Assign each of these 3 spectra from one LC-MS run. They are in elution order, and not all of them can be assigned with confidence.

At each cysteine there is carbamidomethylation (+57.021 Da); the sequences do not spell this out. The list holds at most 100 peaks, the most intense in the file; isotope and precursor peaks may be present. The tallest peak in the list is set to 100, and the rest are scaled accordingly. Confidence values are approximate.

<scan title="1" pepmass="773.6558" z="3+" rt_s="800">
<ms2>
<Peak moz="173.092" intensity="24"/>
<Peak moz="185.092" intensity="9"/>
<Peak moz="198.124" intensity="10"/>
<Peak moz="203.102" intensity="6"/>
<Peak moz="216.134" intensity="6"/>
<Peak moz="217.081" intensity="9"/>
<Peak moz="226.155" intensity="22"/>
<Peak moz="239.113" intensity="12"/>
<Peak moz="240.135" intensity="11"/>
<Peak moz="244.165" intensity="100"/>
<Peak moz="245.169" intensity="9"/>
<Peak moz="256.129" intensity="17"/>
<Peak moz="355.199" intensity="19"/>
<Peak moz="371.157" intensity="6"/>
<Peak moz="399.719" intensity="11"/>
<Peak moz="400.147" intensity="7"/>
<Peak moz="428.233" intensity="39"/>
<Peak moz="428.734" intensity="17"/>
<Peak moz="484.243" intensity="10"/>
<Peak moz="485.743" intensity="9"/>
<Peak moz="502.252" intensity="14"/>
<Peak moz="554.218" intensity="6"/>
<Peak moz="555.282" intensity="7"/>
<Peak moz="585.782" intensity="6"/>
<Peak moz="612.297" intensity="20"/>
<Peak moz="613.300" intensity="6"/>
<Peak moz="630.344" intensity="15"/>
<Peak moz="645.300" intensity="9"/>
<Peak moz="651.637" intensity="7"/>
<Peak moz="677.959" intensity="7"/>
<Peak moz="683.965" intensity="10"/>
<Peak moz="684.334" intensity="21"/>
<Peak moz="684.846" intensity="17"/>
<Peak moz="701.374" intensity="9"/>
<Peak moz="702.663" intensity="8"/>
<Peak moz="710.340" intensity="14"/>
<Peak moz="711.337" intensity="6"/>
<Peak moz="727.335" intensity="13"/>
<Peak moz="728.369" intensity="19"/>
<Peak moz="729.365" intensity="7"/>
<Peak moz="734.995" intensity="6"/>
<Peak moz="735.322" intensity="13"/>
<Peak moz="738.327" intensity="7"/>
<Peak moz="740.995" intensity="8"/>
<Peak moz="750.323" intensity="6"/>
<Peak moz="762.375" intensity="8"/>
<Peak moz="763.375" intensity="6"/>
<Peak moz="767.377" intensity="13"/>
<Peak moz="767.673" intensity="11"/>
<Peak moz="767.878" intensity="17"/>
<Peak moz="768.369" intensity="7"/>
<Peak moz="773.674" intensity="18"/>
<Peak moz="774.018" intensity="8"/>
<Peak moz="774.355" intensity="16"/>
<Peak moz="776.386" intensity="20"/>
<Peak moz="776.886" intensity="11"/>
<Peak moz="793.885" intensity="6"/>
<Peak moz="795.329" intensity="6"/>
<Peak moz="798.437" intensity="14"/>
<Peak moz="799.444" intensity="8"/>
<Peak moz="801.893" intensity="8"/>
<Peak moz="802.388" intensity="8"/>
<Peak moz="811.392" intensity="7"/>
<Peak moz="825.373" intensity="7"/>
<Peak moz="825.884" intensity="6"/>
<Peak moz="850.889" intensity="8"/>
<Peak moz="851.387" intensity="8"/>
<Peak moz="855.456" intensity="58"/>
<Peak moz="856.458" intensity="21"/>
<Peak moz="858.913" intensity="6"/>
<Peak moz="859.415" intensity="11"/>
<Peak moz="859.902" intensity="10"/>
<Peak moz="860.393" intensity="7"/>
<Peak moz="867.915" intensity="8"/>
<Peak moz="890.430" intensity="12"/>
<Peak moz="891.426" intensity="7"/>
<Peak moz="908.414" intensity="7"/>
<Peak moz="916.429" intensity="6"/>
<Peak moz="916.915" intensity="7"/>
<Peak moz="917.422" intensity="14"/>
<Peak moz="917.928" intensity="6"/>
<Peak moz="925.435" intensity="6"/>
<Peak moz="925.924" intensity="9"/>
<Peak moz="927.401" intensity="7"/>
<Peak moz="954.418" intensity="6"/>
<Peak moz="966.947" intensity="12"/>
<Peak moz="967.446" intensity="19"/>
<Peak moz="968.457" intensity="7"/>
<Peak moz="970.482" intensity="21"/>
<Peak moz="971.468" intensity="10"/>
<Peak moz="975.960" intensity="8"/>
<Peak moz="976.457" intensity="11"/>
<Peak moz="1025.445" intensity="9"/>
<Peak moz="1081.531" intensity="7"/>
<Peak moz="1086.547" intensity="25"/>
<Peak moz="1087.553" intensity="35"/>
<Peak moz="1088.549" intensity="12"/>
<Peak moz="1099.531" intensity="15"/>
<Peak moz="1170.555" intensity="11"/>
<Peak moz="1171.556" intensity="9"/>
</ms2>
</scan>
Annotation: 244.165 y2+, 855.456 y8+, 428.233 y8++, 173.092 b2+, 226.155 y2-H2O+, 970.482 y9+, 856.458 y8+ isotope, 684.334 y13-H3PO4++, 776.386 y15-H3PO4++, 355.199 y3-H2O+, 256.129 b3-H2O+, 428.734 y8++ isotope, 1099.531 y10+, 630.344 y5+, 502.252 y4+, 798.437 y7+, 917.422 y17-H3PO4++ isotope, 776.886 y15-H3PO4++ isotope, 1170.555 y11+, 399.719 y7++, 484.243 y4-H2O+, 859.902 y16-H3PO4++, 701.374 y6+, 1171.556 y11+ isotope, 485.743 y9++, 245.169 y2+ isotope, 217.081 TD internal, 185.092 PS internal, 740.995 parent-H3PO4+++, 799.444 y7+ isotope, 825.373 y15++, 916.915 y17-H3PO4++, 1081.531 y10-H2O+, 371.157 b4-H2O+, 917.928 y17-H3PO4++ 2nd isotope, 585.782 y11++, 203.102 TT internal
Possible identities: {"ATTDNS(ph)PSS(ph)KAEDGPAKEEPK": 0.65, "ATTDNS(ph)PS(ph)SKAEDGPAKEEPK": 0.30}

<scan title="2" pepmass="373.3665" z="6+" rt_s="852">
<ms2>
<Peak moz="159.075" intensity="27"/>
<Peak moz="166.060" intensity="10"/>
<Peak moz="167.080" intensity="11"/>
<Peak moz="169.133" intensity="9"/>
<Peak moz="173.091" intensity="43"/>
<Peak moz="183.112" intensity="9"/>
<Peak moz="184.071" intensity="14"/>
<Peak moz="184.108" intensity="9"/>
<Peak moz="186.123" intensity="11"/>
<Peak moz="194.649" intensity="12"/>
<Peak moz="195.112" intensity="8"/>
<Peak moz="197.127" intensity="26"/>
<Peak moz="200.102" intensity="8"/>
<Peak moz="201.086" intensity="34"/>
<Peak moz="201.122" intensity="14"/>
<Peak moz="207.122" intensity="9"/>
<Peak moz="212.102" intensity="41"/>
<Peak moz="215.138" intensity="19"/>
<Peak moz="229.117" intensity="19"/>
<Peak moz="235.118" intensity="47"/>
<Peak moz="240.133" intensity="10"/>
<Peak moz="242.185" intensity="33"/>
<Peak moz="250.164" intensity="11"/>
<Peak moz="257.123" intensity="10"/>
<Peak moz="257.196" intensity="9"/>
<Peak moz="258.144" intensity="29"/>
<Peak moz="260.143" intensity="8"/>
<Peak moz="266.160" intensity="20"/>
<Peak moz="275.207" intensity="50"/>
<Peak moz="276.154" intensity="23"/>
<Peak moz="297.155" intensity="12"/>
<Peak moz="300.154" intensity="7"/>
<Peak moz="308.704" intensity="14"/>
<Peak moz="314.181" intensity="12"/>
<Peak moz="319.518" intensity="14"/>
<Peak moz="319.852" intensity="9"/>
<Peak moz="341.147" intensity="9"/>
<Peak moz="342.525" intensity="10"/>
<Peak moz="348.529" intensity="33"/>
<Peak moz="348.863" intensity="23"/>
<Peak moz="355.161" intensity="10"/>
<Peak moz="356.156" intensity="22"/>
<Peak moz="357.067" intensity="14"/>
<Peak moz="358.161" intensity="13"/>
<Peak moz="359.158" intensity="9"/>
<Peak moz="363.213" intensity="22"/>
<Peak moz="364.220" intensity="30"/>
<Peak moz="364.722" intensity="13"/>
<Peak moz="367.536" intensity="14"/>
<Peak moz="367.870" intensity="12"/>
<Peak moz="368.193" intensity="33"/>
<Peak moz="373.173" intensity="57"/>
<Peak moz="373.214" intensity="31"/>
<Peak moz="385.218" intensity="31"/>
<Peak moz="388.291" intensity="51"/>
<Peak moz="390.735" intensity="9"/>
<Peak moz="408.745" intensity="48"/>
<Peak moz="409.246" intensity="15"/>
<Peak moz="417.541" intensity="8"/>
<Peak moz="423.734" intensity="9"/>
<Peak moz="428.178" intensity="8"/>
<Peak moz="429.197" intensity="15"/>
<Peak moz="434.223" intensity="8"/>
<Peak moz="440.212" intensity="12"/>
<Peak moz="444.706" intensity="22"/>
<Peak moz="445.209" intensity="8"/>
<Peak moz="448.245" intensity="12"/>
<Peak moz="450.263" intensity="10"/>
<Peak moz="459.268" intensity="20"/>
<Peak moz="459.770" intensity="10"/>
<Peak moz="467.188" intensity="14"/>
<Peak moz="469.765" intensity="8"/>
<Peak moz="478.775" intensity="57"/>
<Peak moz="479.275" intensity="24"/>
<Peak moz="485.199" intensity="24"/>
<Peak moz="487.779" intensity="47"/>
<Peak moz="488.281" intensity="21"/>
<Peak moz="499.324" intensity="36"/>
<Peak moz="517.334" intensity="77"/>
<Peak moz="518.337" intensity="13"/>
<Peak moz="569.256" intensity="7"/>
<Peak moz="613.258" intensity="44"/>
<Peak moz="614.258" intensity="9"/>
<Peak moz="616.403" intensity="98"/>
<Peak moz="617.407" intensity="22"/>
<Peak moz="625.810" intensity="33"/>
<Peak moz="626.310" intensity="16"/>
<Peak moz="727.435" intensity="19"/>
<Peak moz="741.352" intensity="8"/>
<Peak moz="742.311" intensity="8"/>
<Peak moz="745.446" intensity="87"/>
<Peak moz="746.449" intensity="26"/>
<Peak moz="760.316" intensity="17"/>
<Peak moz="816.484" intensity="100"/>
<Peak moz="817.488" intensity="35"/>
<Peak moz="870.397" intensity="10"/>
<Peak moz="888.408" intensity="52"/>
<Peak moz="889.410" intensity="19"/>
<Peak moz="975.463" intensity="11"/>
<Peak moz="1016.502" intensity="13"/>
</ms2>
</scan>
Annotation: 373.173 y3-H2O+, 888.408 y7+, 625.810 y10++, 368.193 b4-NH3+, 385.218 b4+, 258.144 y2-H2O+, 276.154 y2+, 444.706 y7++, 889.410 y7+ isotope, 626.310 y10++ isotope, 1016.502 y8+, 297.155 b3-NH3+, 314.181 b3+, 186.123 b2+, 870.397 y7-H2O+, 184.108 b4-H2O++, 445.209 y7++ isotope, 417.541 y10+++
Possible identities: {"KGQAVELMKPHKPDREDEK": 0.90}
Error: +3.4 ppm; Intensity explained: 18%
Looks chimeric with: GSGTAEVELKK (3+, m/z 373.54): 275.207 y2+, 388.291 y3+, 517.334 y4+, 616.403 y5+, 745.446 y6+, 816.484 y7+

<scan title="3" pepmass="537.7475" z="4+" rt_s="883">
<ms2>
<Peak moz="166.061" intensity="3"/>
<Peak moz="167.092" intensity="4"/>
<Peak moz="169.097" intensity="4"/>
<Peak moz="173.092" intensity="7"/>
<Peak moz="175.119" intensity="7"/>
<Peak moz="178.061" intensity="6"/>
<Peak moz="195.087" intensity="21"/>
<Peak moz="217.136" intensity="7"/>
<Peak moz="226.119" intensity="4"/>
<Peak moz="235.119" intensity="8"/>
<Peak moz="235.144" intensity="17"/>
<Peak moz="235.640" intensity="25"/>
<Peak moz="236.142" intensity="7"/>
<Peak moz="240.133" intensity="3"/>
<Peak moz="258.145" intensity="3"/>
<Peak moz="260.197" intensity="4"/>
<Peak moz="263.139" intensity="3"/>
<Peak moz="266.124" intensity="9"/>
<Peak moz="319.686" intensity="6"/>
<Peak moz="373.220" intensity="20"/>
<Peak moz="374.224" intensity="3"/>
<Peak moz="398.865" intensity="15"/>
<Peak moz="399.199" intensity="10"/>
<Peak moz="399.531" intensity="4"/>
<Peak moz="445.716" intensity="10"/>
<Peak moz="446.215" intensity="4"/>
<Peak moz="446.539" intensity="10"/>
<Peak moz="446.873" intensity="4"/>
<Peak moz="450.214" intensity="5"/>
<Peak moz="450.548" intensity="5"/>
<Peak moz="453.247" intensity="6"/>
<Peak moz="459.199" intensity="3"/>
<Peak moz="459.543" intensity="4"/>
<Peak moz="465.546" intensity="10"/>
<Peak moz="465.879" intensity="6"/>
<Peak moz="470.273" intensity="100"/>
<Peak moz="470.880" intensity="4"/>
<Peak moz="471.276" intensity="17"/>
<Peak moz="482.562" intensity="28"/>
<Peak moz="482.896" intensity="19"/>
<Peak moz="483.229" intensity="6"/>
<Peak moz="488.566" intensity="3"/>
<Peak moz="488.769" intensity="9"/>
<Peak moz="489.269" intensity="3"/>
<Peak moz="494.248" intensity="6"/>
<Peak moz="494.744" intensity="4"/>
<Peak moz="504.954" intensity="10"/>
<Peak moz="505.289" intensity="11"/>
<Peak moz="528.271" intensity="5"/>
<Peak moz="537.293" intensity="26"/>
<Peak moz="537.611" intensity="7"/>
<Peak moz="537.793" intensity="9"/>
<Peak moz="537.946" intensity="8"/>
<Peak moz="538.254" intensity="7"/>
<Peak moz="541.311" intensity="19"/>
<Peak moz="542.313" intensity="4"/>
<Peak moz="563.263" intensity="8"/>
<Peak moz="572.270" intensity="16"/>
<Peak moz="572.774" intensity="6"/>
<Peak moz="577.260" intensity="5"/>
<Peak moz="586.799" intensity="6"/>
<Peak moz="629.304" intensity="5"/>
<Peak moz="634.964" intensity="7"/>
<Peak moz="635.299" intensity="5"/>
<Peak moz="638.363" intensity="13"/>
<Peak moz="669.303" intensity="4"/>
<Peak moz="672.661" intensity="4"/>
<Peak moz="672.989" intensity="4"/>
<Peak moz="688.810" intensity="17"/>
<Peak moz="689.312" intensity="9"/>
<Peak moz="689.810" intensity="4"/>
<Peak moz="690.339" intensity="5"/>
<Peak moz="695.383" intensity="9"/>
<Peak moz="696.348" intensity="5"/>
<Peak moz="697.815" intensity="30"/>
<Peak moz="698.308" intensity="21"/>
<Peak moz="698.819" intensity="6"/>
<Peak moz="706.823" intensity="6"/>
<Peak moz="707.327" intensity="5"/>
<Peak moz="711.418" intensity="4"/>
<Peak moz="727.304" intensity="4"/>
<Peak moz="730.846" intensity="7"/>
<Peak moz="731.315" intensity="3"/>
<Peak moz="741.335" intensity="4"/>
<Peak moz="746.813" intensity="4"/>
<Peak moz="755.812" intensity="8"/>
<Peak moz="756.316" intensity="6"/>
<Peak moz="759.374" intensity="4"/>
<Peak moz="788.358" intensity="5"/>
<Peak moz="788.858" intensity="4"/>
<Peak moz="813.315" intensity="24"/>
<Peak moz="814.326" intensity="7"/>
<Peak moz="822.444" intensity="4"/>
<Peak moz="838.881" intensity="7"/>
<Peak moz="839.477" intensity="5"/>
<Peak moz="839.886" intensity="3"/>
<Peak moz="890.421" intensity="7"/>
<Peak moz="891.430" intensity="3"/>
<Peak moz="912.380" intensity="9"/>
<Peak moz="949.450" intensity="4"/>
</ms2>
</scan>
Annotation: 470.273 y4+, 235.640 y4++, 195.087 b2+, 373.220 y3+, 541.311 y5+, 471.276 y4+ isotope, 572.270 b12-H3PO4++, 638.363 y6+, 445.716 b9++, 266.124 b3+, 695.383 y7+, 755.812 b15++, 236.142 y4++ isotope, 890.421 b9+, 175.119 y1+, 494.248 b10++, 756.316 b15++ isotope, 453.247 y4-NH3+, 319.686 y6++, 572.774 b12-H3PO4++ isotope, 706.823 b15-H3PO4++, 707.327 b15-H3PO4++ isotope, 167.092 a2+, 542.313 y5+ isotope, 727.304 b14++, 746.813 b15-H2O++, 169.097 PA internal, 226.119 GPA internal, 446.215 b9++ isotope, 374.224 y3+ isotope, 891.430 b9+ isotope
Possible identities: {"GHAGGQRPEPSS(ph)PDGPAPPTR": 0.75, "GHAGGQRPEPS(ph)SPDGPAPPTR": 0.25}

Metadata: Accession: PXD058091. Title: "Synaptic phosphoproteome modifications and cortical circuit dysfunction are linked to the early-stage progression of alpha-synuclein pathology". Biological source: Mus musculus. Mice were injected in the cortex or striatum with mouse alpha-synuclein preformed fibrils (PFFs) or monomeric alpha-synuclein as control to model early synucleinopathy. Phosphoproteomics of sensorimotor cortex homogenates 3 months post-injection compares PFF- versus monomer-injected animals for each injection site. Sample conditions: strain: C57; material: sensorimotor cortex homogenate; treatment: alpha-synuclein preformed fibrils; time: 3 months post-injection; extract: phosphopeptide enrichment (PolyMAC). Digested with trypsin. The spectra come from Orbitrap Fusion Lumos, and fragmentation was by HCD.